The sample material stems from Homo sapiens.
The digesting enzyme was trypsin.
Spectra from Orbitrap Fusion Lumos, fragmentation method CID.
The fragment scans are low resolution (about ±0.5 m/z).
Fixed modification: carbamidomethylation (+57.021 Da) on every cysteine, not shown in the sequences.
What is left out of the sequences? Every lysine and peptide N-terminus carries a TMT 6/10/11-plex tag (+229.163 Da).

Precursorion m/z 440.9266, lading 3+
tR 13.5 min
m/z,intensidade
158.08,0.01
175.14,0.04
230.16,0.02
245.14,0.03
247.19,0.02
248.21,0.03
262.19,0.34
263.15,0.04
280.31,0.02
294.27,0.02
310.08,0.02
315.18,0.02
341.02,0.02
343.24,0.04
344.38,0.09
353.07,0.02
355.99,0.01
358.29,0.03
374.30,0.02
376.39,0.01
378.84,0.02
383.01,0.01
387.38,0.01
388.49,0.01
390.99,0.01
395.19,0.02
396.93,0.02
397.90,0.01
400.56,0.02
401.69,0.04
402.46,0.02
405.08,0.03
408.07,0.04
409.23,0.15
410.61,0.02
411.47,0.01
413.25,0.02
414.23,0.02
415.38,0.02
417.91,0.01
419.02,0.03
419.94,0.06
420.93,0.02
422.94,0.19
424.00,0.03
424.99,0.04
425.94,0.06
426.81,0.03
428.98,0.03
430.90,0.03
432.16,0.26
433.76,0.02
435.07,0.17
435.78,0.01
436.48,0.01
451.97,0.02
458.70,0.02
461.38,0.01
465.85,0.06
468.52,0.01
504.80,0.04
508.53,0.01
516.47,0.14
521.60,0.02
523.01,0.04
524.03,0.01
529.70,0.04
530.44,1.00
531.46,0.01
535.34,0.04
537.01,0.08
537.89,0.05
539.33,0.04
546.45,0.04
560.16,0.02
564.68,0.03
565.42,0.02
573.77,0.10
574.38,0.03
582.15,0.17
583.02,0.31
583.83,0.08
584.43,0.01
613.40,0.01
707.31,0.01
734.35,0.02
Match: KQSQESR
Match confidence: 95%
Close rivals: none in contention
PTMs: only the fixed ones; Theoretical neutral mass: 1319.7563 Da; Precursor mass error: +1.3 ppm; Backbone bonds with an ion: 2 of 6; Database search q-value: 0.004; Protein match: DNA-directed RNA polymerase I subunit RPA34 (POLR1G, O15446); Protein positions: 465-471; Organism: Homo sapiens; Residues whose order the peaks leave open: K1-E5
Peak assignments: 175.14 y1, 262.19 y2, 530.44 b5^2, 573.77 b6^2, 435.07 prec-H2O^3